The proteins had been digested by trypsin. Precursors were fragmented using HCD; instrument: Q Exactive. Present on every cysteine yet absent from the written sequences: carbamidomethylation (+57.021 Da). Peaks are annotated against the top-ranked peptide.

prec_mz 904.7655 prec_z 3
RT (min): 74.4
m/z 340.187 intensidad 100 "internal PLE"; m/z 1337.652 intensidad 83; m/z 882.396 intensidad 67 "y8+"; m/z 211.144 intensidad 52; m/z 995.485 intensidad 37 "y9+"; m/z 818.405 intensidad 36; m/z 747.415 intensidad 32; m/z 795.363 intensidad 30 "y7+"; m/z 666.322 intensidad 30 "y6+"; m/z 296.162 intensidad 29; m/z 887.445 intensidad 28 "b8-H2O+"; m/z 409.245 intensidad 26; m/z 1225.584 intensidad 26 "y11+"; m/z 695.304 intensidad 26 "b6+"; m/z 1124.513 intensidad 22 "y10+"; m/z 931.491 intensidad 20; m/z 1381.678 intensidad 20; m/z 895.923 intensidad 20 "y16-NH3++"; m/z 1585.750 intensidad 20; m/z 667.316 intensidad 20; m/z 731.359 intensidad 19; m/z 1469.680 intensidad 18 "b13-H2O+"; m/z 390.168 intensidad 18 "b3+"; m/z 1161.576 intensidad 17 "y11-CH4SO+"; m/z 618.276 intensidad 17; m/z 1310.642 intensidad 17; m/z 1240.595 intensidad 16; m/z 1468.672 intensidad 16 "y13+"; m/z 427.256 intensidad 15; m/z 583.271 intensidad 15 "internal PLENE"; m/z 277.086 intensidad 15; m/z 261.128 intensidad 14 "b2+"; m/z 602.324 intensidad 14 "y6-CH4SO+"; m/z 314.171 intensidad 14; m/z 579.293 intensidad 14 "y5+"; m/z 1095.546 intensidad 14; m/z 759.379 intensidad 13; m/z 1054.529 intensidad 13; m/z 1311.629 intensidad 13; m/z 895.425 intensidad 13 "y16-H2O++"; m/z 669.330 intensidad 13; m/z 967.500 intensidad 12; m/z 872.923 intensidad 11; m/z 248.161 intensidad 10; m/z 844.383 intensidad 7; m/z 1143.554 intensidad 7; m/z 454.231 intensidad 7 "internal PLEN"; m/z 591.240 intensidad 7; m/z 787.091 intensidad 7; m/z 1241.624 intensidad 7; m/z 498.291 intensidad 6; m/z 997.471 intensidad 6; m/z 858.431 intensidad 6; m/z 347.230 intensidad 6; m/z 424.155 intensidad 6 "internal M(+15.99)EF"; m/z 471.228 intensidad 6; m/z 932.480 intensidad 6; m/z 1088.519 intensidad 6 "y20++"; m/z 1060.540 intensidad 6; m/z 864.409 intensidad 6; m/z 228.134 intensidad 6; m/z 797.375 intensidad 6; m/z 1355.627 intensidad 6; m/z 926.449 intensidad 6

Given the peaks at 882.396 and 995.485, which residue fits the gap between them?
The gap amounts to 113.089; the matching residue is leucine or isoleucine (L/I) at residue mass 113.084.

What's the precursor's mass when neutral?
M = (m/z − 1.00728) × 3 = 2711.275 Da.

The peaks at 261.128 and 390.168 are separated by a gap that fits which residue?
A gap of 129.040 fits glutamate (E), residue mass 129.043.

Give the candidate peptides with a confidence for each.
IM(+15.99)EFSAPLPLENETEISESGM(+15.99)TVR
Certainty: almost certain

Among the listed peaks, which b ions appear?
b2, b3 and b6.

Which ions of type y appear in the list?
y5, y6, y7, y8, y9, y10, y11, y13 and y20.

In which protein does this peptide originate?
Centrosomal protein of 170 kDa (CEP170, Q5SW79, Homo sapiens), residues 603 to 626.